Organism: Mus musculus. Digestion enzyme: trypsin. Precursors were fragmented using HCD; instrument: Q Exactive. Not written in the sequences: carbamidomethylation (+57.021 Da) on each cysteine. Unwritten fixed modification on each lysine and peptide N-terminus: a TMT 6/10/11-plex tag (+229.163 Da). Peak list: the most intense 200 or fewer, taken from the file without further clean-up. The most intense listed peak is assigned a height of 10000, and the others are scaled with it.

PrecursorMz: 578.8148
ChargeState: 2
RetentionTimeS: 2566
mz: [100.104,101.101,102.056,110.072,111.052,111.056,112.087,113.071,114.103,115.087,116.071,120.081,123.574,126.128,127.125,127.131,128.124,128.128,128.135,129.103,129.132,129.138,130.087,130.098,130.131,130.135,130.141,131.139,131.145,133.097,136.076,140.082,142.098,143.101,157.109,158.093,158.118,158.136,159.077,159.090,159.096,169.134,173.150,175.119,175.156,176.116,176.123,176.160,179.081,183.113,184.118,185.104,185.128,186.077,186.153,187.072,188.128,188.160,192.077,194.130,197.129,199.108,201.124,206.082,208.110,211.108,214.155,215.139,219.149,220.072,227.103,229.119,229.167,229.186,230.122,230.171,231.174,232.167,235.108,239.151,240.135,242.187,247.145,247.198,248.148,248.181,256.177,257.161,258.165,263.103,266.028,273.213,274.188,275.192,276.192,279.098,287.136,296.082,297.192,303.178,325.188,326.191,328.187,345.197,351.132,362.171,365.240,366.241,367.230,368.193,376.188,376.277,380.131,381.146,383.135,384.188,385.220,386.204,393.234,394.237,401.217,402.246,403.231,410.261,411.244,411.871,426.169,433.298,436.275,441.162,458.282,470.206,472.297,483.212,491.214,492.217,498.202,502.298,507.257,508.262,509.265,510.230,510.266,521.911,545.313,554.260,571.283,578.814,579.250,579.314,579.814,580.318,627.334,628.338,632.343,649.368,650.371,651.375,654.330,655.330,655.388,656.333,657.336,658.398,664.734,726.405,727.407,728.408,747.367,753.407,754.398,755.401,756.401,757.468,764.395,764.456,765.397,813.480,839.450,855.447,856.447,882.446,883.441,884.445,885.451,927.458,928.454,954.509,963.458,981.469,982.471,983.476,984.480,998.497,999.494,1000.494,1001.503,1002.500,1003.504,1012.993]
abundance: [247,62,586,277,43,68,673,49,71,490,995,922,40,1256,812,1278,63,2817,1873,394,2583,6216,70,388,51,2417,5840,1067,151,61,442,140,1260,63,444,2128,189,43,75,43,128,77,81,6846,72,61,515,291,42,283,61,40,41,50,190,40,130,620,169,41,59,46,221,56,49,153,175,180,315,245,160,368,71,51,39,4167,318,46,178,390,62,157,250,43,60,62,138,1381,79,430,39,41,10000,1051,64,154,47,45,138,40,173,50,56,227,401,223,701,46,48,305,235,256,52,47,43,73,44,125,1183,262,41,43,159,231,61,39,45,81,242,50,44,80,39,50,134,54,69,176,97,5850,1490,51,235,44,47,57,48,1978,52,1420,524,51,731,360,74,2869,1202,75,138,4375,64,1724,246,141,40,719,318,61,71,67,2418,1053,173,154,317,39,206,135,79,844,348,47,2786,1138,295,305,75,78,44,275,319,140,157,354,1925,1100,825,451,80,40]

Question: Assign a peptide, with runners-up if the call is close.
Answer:
  YDFVEVR	near certain

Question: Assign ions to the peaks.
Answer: 102.056 Imm-E; 112.087 Imm-R-NH3; 120.081 Imm-F; 126.128 reporter ion; 127.125 reporter ion; 127.131 reporter ion; 128.124 reporter ion; 128.128 reporter ion; 128.135 reporter ion; 129.132 reporter ion; 129.138 reporter ion; 130.131 reporter ion; 130.135 reporter ion; 130.141 reporter ion; 131.139 reporter ion; 131.145 reporter ion; 136.076 Imm-Y; 157.109 y1-H2O; 158.093 y1-NH3; 175.119 y1; 176.123 y1 13C; 201.124 internal-VE-CO; 211.108 internal-VE-H2O; 219.149 internal-FV-CO; 229.119 internal-VE; 230.122 internal-VE 13C; 230.171 intact tag; 231.174 intact tag 13C; 235.108 internal-DF-CO; 247.145 internal-FV; 248.148 internal-FV 13C; 256.177 y2-H2O; 257.161 y2-NH3; 258.165 y2-NH3 13C; 263.103 internal-DF; 274.188 y2; 275.192 y2 13C; 325.188 y5++; 328.187 internal-VEV; 362.171 internal-DFV; 365.240 a1; 366.241 a1 13C; 376.188 internal-FVE; 385.220 y3-H2O; 386.204 y3-NH3; 393.234 b1; 394.237 b1 13C; 403.231 y3; 491.214 internal-DFVE; 492.217 internal-DFVE 13C; 502.298 y4; 508.262 b2; 509.265 b2 13C; 510.266 b2 13C2; 578.814 precursor++; 579.314 precursor++ 13C; 579.814 precursor++ 13C2; 580.318 precursor++ 13C3; 627.334 a3; 628.338 a3 13C; 632.343 y5-NH3; 649.368 y5; 650.371 y5 13C; 651.375 y5 13C2; 655.330 b3; 656.333 b3 13C; 657.336 b3 13C2; 726.405 a4; 727.407 a4 13C; 728.408 a4 13C2; 747.367 y6-NH3; 754.398 b4; 755.401 b4 13C; 756.401 b4 13C2; 764.395 y6; 765.397 y6 13C; 855.447 a5; 856.447 a5 13C; 883.441 b5; 884.445 b5 13C; 885.451 b5 13C2

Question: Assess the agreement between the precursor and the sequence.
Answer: The m/z should be 578.8136 in theory, so the error is +2.0 ppm.

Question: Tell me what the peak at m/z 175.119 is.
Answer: m/z 175.119, ion y1, the last residue (R), charge 1+.